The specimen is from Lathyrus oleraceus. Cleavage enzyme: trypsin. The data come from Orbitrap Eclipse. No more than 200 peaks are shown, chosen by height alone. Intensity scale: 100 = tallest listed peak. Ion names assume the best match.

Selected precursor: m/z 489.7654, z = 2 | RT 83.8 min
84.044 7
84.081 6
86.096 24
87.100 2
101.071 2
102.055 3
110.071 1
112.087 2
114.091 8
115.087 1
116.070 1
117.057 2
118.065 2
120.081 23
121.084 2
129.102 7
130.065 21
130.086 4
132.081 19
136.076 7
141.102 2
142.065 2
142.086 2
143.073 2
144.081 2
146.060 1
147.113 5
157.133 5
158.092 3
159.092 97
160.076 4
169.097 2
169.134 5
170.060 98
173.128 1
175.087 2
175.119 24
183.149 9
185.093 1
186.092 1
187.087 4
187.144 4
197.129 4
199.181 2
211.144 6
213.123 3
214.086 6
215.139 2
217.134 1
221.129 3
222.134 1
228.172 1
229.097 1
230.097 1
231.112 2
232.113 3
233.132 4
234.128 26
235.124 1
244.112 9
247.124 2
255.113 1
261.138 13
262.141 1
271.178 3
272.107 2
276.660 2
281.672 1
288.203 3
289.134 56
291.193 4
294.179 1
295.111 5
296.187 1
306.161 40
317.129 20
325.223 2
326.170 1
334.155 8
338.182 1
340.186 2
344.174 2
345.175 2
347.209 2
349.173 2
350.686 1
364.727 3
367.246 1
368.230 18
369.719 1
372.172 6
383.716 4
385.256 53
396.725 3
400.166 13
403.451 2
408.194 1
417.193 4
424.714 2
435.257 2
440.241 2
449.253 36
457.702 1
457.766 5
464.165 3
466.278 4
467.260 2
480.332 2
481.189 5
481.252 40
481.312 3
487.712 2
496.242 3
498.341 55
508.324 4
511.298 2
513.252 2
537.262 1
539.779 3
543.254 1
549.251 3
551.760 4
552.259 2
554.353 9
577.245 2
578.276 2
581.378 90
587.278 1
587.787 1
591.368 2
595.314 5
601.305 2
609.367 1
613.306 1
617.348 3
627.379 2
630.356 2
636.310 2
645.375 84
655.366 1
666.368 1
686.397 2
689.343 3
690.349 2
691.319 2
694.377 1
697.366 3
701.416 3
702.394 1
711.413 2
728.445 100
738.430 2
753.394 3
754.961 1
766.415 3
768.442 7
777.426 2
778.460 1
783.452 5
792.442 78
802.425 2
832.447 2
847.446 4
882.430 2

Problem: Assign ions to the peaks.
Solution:
86.096,immonium L/I
87.100,immonium L/I isotope
112.087,immonium R-NH3
120.081,immonium F
121.084,immonium F isotope
158.092,y1-NH3
159.092,immonium W
175.119,y1
183.149,int LP-CO
211.144,int LP
271.178,y2-NH3
288.203,y2
295.111,int FM(ox)
306.161,a2
334.155,b2
364.727,y6-CH4SO 2+
367.246,y3-H2O
368.230,y3-NH3
385.256,y3
396.725,y6 2+
408.194,int FM(ox)L
417.193,b3-CH4SO
457.766,precursor-CH4SO 2+
480.332,y4-H2O
481.189,b3
481.252,precursor-NH3 2+
481.312,y4-NH3
498.341,y4
581.378,y5-CH4SO
645.375,y5
728.445,y6-CH4SO
792.442,y6

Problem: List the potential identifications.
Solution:
  WFM(ox)LPLR [99%]

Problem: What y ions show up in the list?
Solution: y1, y2, y3, y4, y5 and y6.

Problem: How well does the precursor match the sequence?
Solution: Error in ppm: +0.6 (calculated m/z 489.7651).

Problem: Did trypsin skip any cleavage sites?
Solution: There are none.